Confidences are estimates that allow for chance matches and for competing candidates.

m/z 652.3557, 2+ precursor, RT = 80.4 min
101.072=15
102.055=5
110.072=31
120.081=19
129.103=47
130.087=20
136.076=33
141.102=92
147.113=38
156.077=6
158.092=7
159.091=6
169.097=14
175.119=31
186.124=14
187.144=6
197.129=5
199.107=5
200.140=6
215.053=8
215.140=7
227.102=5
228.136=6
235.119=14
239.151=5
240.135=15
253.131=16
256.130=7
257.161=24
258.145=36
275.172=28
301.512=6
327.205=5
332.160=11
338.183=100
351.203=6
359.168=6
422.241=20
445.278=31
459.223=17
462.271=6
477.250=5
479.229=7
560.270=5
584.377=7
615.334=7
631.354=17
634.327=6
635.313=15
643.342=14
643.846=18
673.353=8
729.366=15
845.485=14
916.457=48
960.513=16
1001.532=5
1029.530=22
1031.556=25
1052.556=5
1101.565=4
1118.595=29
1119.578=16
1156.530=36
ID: K(cam)SADTLWGIQK, 0.80; (cam)-KSADTLWGIQK, 0.10
Fragment ions under the best match:
147.113	y1
275.172	y2
445.278	y4
631.354	y5
845.485	y7
960.513	y8
1031.556	y9
1118.595	y10
459.223	b4
560.270	b5
673.353	b6
916.457	b8
1029.530	b9
129.103	y1-H2O
130.087	y1-NH3
257.161	y2-H2O
258.145	y2-NH3
1101.565	y10-NH3
256.130	b2-NH3
643.342	p-H2O++
643.846	p-NH3++
101.072	immonium Q
159.091	immonium W

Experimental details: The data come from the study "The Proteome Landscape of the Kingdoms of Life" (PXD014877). Conditions of this sample: organism: Gallus gallus; fraction: high-pH fraction 7. Digestion enzyme: trypsin. Instrument = Q Exactive; fragmentation = HCD.